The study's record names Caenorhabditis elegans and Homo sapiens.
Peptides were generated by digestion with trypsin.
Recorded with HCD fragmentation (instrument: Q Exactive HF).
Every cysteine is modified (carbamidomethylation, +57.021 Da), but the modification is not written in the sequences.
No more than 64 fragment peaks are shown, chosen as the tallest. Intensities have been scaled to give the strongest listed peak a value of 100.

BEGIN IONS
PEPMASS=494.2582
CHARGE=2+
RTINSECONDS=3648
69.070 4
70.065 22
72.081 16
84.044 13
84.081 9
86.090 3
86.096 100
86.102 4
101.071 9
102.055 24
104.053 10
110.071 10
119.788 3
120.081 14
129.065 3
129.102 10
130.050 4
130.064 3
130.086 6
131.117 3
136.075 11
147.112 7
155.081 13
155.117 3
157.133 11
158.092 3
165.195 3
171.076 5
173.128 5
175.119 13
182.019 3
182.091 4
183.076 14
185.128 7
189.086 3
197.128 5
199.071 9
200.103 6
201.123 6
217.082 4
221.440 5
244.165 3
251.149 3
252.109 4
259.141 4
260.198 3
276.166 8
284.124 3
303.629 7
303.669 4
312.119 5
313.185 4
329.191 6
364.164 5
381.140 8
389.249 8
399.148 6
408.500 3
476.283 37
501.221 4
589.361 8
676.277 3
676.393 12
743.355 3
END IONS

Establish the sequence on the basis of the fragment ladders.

The precursor's neutral mass is 986.502 Da, given m/z 494.2582 and charge 2+.

Reading from the C-terminal end, the y series starts at water plus a proton (19.018):
y1 175.119: +156.101 = R
y2 276.166: +101.047 = T
y3 389.249: +113.083 = L/I
y4 476.283: +87.034 = S
y5 589.361: +113.078 = L/I
y6 676.393: +87.032 = S
Step from the final y ion to the whole peptide (MH+): 311.12 = residues left unassigned

b series, N-terminal end first, starting from the mass of a proton (1.007):
b? 183.076: +182.069 = residues left unassigned
b? 312.119: +129.043 = E
b? 399.148: +87.029 = S

From these steps alone: <182.069>ESLSLTR. L is written for L/I.

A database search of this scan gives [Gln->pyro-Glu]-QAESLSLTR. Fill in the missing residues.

The gap of 182.069 is [Gln->pyro-Glu]-QA, calculated 182.069.
Total: 986.503 Da calculated, 986.502 Da from the precursor.

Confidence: 99%
Marked peaks:
* 84.044 = a1
* 86.096 = immonium L/I
* 101.071 = immonium Q
* 102.055 = immonium E
* 155.081 = a2
* 158.092 = y1-NH3
* 173.128 = int(SL-CO)
* 175.119 = y1
* 183.076 = b2
* 189.086 = int(ES-CO)
* 199.071 = int(ES-H2O)
* 201.123 = int(SL)
* 217.082 = int(ES)
* 259.141 = y2-NH3
* 276.166 = y2
* 284.124 = a3
* 312.119 = b3
* 381.140 = b4-H2O
* 389.249 = y3
* 399.148 = b4
* 476.283 = y4
* 589.361 = y5
* 676.393 = y6